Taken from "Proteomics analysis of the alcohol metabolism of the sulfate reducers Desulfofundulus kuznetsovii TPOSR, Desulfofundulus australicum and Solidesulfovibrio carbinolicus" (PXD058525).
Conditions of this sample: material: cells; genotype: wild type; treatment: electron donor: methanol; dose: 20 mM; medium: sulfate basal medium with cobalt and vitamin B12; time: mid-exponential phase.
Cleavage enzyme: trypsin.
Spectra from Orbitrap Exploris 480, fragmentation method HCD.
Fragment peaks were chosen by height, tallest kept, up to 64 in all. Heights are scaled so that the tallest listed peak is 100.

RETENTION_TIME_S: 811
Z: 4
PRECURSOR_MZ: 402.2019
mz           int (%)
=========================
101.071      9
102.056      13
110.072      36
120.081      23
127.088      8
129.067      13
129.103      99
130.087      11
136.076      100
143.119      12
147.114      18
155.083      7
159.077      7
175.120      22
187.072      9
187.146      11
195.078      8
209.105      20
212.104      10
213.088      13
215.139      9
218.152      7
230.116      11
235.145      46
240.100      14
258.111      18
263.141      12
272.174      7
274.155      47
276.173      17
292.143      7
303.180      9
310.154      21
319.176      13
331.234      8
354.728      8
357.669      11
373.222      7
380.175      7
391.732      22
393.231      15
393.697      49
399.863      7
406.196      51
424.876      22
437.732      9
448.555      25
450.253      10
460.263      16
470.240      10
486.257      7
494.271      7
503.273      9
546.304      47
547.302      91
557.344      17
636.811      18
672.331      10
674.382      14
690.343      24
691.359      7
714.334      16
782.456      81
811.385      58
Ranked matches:
1. YVAGEFKPGGGSHSGR, probability 90%
Modifications: none | Calculated monoisotopic mass: 1604.7696 Da | Mass error: +5.6 ppm | Intensity explained: 39% | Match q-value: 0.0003 | Cleavage: one end was not made by the enzyme | Order taken from the database: Y1-V2, G4-F6, G9-H13, S14-G15
Labelled peaks: 102.056 is imm(E), 110.072 is imm(H), 120.081 is imm(F), 136.076 is imm(Y), 175.120 is y(1), 212.104 is int. PGG, 235.145 is a(2), 240.100 is int. AGE-H2O, 258.111 is int. AGE, 263.141 is b(2), 319.176 is y(3), 357.669 is y(8)++, 406.196 is y(9)++, 424.876 is y(13)+++, 437.732 is b(8)-H2O++, 448.555 is y(14)+++, 470.240 is y(10)++, 636.811 is y(13)++, 672.331 is y(14)++, 714.334 is y(8), 811.385 is y(9)